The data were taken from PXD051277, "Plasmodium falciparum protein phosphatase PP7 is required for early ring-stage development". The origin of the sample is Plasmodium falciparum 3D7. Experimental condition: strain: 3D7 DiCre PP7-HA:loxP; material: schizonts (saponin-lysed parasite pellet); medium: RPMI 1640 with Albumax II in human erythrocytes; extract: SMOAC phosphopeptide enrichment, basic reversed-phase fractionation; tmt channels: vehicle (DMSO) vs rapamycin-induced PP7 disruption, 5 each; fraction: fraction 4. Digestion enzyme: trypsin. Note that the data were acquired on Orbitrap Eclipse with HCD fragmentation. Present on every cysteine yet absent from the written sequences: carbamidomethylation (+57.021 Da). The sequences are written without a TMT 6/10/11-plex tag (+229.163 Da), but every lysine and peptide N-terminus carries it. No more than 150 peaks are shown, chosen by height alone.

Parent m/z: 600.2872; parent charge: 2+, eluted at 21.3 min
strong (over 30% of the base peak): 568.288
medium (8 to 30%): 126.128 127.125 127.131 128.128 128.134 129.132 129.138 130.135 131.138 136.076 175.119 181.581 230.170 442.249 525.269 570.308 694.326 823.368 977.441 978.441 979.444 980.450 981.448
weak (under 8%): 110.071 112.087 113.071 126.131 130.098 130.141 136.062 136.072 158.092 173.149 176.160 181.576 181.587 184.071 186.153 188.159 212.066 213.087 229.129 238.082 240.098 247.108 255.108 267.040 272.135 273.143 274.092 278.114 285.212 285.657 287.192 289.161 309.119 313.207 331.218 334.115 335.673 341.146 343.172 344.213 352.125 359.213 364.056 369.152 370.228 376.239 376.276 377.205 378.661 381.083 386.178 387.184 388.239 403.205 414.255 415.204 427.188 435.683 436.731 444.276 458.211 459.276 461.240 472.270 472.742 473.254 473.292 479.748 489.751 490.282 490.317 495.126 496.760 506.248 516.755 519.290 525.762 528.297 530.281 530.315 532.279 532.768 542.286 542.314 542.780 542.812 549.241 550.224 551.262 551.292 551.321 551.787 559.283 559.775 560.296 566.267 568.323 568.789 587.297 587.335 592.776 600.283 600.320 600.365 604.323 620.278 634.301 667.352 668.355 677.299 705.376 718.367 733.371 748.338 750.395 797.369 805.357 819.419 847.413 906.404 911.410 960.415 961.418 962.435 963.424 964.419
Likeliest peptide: M(ox)EQYNNR
Match confidence: fairly high, 90%
Next best: none close
Elemental formula: C46[13C]4H79N14[15N]O17S | Matched intensity: 55% | Bonds covered: 6 of 6 | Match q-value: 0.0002 | Taxon: Plasmodium falciparum | Precursor neutral mass: 1198.560 Da | Order taken from the database: none
Ion assignments:
ion	m/z
y(1)	175.119
y(2)	289.161
y(3)	403.205
y(4)	566.267
y(5)	694.326
y(6)	823.368
b(1)	377.205
b(2)	506.248
b(3)	634.301
b(4)	797.369
b(5)	911.410
y(1)-17	158.092
y(2)-17	272.135
y(3)-17	386.178
y(4)-17	549.241
y(5)-17	677.299
y(6)-18	805.357
b(2)-64	442.249
b(3)-64	570.308
b(4)-64	733.371
b(5)-64	847.413
precursor-64^2+	568.288
precursor^2+	600.283
immonium R-17	112.087
immonium Y	136.076
whole tag	230.170
reporter	126.128
reporter	126.131
reporter	127.125
reporter	127.131
reporter	128.128
reporter	128.134
reporter	129.132
reporter	129.138
reporter	130.135
reporter	130.141
reporter	131.138
y(3)-17 13C	387.184
precursor-64^2+ 13C	568.789